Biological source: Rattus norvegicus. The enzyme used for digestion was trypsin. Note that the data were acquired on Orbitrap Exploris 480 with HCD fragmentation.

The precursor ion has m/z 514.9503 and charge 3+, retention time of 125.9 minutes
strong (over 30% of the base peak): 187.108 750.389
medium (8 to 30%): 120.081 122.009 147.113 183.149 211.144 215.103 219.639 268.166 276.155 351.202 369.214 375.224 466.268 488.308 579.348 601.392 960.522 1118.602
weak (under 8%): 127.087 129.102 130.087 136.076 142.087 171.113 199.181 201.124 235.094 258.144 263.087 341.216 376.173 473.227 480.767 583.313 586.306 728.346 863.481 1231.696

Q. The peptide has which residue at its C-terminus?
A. K (lysine).

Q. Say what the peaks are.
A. y1 +K 147.113; y2 +E 276.155; y3 +V 375.224; y4 +I 488.308; y5 +I 601.392; y6 +C[+45.9877] 750.389; y7 +L 863.481; y8 +P 960.522; y8 2+ 480.767; y10 +GT 1118.602; y11 +L 1231.696; b2 +DV 215.103; b6 583.313; y1-H2O 129.102; y1-NH3 130.087; y2-H2O 258.144; a2 187.108; internal-LG 171.113; internal-PL-CO 183.149; internal-PL 211.144; internal-LC[+45.9877]-CO 235.094; internal-LC[+45.9877] 263.087; internal-PLG 268.166; internal-PLGT 369.214; internal-LC[+45.9877]I 376.173; internal-PLGTP 466.268; internal-PLC[+45.9877]I 473.227; internal-PLGTPL 579.348; internal-PLC[+45.9877]II 586.306

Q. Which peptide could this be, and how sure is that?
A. DVPLGTPLC[+45.9877]IIVEK
Conf.: 0.99

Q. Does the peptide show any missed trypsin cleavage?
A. There are none.

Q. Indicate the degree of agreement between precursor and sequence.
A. Calculated m/z 514.9472 implies an error of +6.1 ppm.

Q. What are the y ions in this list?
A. y1, y2, y3, y4, y5, y6, y7, y8, y10 and y11.